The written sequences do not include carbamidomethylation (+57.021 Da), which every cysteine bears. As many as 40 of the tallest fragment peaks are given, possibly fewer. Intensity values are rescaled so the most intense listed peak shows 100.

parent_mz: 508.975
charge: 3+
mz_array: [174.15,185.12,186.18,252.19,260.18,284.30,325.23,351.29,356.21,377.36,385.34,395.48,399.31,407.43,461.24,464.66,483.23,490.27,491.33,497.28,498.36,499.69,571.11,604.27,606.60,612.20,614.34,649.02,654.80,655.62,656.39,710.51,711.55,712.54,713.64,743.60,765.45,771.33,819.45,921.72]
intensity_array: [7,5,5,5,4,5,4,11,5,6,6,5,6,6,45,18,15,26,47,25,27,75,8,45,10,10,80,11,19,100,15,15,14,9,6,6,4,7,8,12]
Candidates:
1. R(+10)VPQIPLNVVDVR(+10) [99%]
Formula: C55[13C]12H117N13[15N]8O18
Matched intensity: 31%
Backbone bonds with an ion: 9 of 12
Source protein: Oxidoreductase family protein (NWMN_0321, A0A0H3K658)
Residues: 214-226
Species: Staphylococcus aureus
Observed mass: 1523.903 Da
Order taken from the database: R1-Q4
Peak identities: y1 185.12 | y2 284.30 | b6^2 351.29 | y6^2 356.21 | y3 399.31 | y8^2 461.24 | b8^2 464.66 | b4 491.33 | y4 498.36 | b5 604.27 | y8 921.72

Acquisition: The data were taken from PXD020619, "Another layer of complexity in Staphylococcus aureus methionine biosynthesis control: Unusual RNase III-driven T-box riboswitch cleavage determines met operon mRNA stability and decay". Organism: Staphylococcus aureus subsp. aureus str. Newman. Sample conditions: strain: Newman; material: cells; medium: chemically defined medium without methionine; treatment: methionine addition after methionine deprivation; dose: 10 mM methionine. Peptides were generated by digestion with trypsin. Fragments were measured at unit resolution, so match them within 0.5 m/z.